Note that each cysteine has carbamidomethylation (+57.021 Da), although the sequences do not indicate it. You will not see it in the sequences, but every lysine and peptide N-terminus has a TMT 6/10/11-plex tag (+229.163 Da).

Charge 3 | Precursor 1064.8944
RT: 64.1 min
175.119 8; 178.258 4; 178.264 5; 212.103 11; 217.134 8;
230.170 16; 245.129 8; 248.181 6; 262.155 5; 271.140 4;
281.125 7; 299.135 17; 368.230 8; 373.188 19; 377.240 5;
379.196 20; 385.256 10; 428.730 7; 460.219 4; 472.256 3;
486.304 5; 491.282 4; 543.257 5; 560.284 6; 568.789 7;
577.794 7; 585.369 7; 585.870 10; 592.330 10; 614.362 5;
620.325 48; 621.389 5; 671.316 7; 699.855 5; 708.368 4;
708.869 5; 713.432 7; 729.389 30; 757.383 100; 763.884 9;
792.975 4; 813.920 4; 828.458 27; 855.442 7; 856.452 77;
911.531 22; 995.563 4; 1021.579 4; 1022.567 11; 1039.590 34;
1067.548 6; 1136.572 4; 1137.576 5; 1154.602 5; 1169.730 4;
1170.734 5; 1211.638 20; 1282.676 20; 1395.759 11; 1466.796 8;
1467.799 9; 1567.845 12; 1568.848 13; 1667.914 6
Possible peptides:
1. FGGEHVPNSPFQVTALAGDQPTVQTPLR (confidence 99%)
Modified residues: only the fixed ones
Chemical formula: C140[13C]4H223N38[15N]O43
Error: +1.5 ppm
Intensity explained: 87%
Cleavages seen: 21 of 27
Neutral mass: 3191.661 Da
Fragment annotation: y1 175.12, PN internal 212.10, PF-CO internal 217.13, whole tag 230.17, PF internal 245.13, PNS-H2O internal 281.13, PNS internal 299.14, y3-NH3 368.23, PFQ internal 373.19, b1 377.24, b5^2 379.20, y3 385.26, b6^2 428.73, SPFQ internal 460.22, PFQV internal 472.26, y4 486.30, b3 491.28, PNSPF internal 543.26, b9-H2O^2 568.79, b9^2 577.79, a4 592.33, y5 614.36, b4 620.33, PNSPFQ internal 671.32, b11^2 699.86, y6 713.43, a5 729.39, b5 757.38, b12^2 763.88, a6 828.46, b6 856.45, y8 911.53, y9-H2O 1021.58, y9-NH3 1022.57, y9 1039.59, b8 1067.55, b9-H2O 1136.57, b9-H2O 13C 1137.58, y11 1211.64, y12 1282.68, y13 1395.76, y14 1466.80, y14 13C 1467.80, y15 1567.85, y15 13C 1568.85

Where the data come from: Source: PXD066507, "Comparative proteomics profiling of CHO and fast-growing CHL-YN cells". Sampled organism(s): Cricetulus griseus. Recorded for this sample: tmt channels: CHO-K1-IgG cells, CHL-YN-IgG cells, lung tissue (triplicates); fraction: 12. The proteins were cleaved with trypsin. Mass spectrometer: Orbitrap Fusion Lumos. Fragmentation method: HCD.